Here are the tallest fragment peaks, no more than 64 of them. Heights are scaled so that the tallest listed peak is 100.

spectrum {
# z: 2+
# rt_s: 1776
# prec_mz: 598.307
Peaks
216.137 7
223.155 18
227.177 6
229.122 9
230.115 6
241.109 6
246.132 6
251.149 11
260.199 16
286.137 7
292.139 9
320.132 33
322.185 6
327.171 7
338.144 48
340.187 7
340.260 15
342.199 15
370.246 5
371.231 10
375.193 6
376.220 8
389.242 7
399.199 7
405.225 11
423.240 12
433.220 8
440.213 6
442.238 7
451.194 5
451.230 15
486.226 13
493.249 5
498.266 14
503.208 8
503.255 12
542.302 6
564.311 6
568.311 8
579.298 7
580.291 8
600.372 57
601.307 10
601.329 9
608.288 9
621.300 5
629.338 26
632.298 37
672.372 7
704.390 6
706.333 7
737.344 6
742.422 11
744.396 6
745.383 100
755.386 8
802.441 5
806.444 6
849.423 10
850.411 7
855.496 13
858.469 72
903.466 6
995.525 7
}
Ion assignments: 223.155 = internal-HL-CO, 251.149 = internal-HL, 320.132 = b3-H2O, 322.185 = internal-AHL, 338.144 = b3, 375.193 = y3, 433.220 = b4-H2O, 451.230 = b4, 486.226 = y4-NH3, 498.266 = y8++, 503.255 = y4, 564.311 = b5, 632.298 = y5, 745.383 = y6, 858.469 = y7, 995.525 = y8
Assignment: EAHLLEQAER
Chance of being right: 99%
Modifications: none | Monoisotopic mass: 1194.5993 Da | Neutral mass: 1194.599 Da | Stretches of unproven order: E1-A2, A8-R10

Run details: This one is from Arabidopsis thaliana. Experimental condition: extract: IgG bead affinity purification, in-gel tryptic digest. For digestion, trypsin was used. The experiment used maXis as its mass spectrometer.